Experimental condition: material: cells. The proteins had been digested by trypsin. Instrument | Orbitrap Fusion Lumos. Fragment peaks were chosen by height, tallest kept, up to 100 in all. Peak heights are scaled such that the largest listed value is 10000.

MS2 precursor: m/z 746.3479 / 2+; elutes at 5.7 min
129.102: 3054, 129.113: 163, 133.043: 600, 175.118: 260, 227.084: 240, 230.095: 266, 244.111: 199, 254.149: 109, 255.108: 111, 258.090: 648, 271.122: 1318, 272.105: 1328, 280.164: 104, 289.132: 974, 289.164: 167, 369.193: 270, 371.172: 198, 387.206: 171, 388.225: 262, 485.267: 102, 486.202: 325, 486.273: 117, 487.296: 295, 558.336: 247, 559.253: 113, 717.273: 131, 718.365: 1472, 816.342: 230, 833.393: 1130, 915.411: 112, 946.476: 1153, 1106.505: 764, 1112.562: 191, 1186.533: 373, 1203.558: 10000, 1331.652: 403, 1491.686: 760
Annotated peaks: 175.118 y1 | 289.164 y2 | 487.296 y4 | 558.336 y5 | 718.365 y6 | 833.393 y7 | 946.476 y8 | 1106.505 y9 | 1203.558 y10 | 1331.652 y11 | 289.132 b2 | 1186.533 y10-NH3 | 271.122 b2-H2O | 272.105 b2-NH3 | 133.043 a1 | 1491.686 p | 230.095 internal-PC[+57.0215]-CO | 258.090 internal-PC[+57.0215] | 371.172 internal-PC[+57.0215]L | 486.202 internal-PC[+57.0215]LD | 717.273 internal-PC[+57.0215]LDC[+57.0215]A | 129.113 R immonium
Interpretation: C[+57.0215]KPC[+57.0215]LDC[+57.0215]AVVNR
P(correct): 0.99
Chemical formula: C59H102N20O19S3
Backbone bonds with an ion: 10 of 11
Precursor neutral mass: 1490.681 Da
Order not fixed by the main ion series: none